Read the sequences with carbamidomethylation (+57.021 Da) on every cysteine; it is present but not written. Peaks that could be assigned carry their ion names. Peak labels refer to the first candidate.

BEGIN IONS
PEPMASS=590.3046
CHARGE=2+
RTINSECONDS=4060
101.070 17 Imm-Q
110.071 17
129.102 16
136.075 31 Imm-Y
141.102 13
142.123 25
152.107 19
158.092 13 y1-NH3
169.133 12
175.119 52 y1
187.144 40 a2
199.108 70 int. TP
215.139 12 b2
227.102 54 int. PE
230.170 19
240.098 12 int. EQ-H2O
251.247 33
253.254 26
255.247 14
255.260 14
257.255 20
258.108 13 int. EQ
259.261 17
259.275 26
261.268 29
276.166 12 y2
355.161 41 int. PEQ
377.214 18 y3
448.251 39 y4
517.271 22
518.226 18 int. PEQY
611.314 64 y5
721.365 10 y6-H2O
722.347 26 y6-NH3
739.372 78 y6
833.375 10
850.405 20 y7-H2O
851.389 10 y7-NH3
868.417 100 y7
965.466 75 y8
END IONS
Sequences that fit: {"LTPEQYATTR": "99%"}
PTMs: none; Calculated mass: 1178.5932 Da; Matched intensity: 71%; Cleavages seen: 8 of 9; From protein: peptide-methionine (R)-S-oxide reductase (MGAL_10B093982, A0A8B6D5V2); Organism: Mytilus galloprovincialis; Observed mass: 1178.595 Da; Residues whose order the peaks leave open: L1-T2

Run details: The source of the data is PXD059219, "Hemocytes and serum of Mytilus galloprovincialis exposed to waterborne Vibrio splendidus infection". Organism of origin: Mytilus galloprovincialis. Conditions of this sample: run type: fraction series; material: hemocytes; tmt mix: 5 control and 5 Vibrio splendidus infected pools; fraction: high pH fraction 1. Peptides were produced with trypsin as the protease. Instrument | LTQ Orbitrap Elite.